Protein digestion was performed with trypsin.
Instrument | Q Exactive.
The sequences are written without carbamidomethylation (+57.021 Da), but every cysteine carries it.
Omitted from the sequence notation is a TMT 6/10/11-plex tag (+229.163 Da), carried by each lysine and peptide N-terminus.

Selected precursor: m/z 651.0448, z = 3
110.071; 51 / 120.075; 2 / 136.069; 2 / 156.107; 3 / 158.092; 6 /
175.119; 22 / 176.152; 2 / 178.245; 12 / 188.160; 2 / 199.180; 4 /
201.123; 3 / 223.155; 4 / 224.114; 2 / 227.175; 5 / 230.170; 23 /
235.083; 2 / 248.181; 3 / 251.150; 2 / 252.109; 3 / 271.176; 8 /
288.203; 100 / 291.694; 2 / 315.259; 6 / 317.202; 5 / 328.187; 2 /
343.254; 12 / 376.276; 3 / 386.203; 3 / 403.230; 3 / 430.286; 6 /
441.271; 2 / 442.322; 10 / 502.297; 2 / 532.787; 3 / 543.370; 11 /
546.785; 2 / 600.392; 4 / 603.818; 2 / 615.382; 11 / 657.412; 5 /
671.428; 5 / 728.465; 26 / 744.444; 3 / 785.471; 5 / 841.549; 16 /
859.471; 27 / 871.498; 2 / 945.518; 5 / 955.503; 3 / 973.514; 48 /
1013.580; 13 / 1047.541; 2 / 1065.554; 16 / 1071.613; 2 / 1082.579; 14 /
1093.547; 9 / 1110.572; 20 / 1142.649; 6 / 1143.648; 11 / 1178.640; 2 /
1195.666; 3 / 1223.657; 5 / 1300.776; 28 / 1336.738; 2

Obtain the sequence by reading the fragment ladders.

Neutral mass 1950.113 Da (precursor m/z 651.0448, 3+).

y ladder (C-terminus first), start = water + proton (19.018):
y1 175.119: +156.101 = R
y2 288.203: +113.084 = L/I
y3 403.230: +115.027 = D
y4 502.297: +99.067 = V
y5 615.382: +113.085 = L/I
y6 728.465: +113.083 = L/I
y7 841.549: +113.084 = L/I
From the end of the y ladder to the whole peptide (MH+): 1109.57 = residues not identified by this step

b series, reading in from the N-terminus, initial value a proton (1.007):
b1 343.254: +342.247 = L/I with the terminal +229.16
b2 442.322: +99.068 = V
b3 543.370: +101.048 = T
b4 600.392: +57.022 = G
b5 657.412: +57.020 = G
b6 744.444: +87.032 = S
b7 859.471: +115.027 = D
b8 973.514: +114.043 = N
b9 1110.572: +137.058 = H
b10 1223.657: +113.085 = L/I
b11 1336.738: +113.081 = L/I

Matched to IVTGGSDNHLILVDLR, 1950.110 Da calc. These steps cannot tell L from I.

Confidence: 0.99
Assignments: 110.071 immonium H, 158.092 y1-NH3, 175.119 y1, 199.180 int. LI-CO, 201.123 int. VT, 223.155 int. HL-CO, 224.114 int. NH-CO, 227.175 int. LI, 230.170 whole tag, 251.150 int. HL, 252.109 int. NH, 271.176 y2-NH3, 288.203 y2, 315.259 a1, 328.187 int. LVD, 343.254 b1, 386.203 y3-NH3, 403.230 y3, 441.271 int. ILVD, 442.322 b2, 502.297 y4, 543.370 b3, 546.785 b9-H2O++, 600.392 b4, 603.818 b10-NH3++, 615.382 y5, 657.412 b5, 728.465 y6, 744.444 b6, 841.549 y7, 859.471 b7, 945.518 a8, 955.503 b8-H2O, 973.514 b8, 1082.579 a9, 1093.547 b9-NH3, 1110.572 b9, 1195.666 a10, 1223.657 b10, 1336.738 b11